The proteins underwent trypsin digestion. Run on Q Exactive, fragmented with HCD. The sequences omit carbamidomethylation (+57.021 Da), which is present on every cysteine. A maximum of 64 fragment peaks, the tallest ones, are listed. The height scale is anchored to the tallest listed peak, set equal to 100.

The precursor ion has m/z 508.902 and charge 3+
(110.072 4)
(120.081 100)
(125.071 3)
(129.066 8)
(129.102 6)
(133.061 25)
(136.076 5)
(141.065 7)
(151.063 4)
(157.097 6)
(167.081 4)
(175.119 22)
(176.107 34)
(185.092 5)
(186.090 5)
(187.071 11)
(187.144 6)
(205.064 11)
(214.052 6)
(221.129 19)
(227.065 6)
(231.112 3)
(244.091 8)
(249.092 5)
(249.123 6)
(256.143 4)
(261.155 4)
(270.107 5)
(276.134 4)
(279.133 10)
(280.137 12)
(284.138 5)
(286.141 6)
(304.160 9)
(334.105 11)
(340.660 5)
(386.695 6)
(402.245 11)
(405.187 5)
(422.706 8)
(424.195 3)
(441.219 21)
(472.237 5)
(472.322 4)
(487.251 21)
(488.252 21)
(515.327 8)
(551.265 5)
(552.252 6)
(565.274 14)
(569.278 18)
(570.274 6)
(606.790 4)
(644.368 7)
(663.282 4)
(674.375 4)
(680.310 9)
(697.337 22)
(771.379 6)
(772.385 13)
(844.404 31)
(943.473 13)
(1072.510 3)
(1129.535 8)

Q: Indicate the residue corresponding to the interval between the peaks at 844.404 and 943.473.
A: Peak-to-peak difference 99.069; matches valine (V), residue mass 99.068.

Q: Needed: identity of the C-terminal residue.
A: Arginine (R).

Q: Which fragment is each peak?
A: 175.119: y1, 304.160: y2, 441.219: y3, 569.278: y4, 697.337: y5, 844.404: y6, 422.706: y6(2+), 943.473: y7, 472.237: y7(2+), 1072.510: y8, 1129.535: y9, 565.274: y9(2+), 249.123: b2, 424.195: y3-NH3, 551.265: y4-H2O, 552.252: y4-NH3, 276.134: y4-H2O(2+), 680.310: y5-NH3, 340.660: y5-NH3(2+), 231.112: b2-H2O, 663.282: b6-H2O, 221.129: a2, 187.071: internal GE, 205.064: internal M(ox)G, 249.092: internal TM(ox), 286.141: internal GEV, 334.105: internal M(ox)GE, 110.072: imm(H), 120.081: imm(F)

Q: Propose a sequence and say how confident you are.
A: FTM(ox)GEVFQQHER
Confidence in the match: 99%

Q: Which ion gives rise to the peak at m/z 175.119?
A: mz=175.119; ion=y1; description=the last residue (R), charge 1+

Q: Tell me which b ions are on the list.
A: b2.